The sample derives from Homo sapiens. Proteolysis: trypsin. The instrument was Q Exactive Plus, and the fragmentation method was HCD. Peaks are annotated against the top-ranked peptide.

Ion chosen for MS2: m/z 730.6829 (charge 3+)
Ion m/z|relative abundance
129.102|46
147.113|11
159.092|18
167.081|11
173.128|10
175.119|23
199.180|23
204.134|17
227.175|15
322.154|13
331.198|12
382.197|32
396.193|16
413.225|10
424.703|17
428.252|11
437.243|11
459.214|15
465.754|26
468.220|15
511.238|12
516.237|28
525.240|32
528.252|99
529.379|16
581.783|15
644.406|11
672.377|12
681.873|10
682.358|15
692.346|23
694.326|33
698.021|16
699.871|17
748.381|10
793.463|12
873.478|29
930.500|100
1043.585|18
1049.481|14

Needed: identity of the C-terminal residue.
Arginine [R].

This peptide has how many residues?
20 residues in total.

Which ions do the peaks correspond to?
y1+ +R 175.119
y4+ +LKL 529.379
y5+ +D 644.406
y8+ +GGD 873.478
y8++ 437.243
y9+ +G 930.500
y9++ 465.754
y10+ +L 1043.585
y14++ 699.871
b3+ +RQQ 413.225
b4+ +D 528.252
b6-H3PO4+ 694.326
b8-H3PO4++ 424.703
b9-H3PO4++ 468.220
b10-H3PO4+ 1049.481
b10-H3PO4++ 525.240
b11-H3PO4++ 581.783
precursor-H3PO4+++ 698.021

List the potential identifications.
* RQQDPS(+79.97)PGSNLGGGDDLKLR - 99%

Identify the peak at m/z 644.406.
At m/z 644.406 the ion is y5+, which denotes the last 5 residues (DLKLR), charge 1+.

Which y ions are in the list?
y1, y4, y5, y8, y9, y10 and y14.

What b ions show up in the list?
b3 and b4.

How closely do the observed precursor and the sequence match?
Expected m/z 730.6815; deviation +1.9 ppm.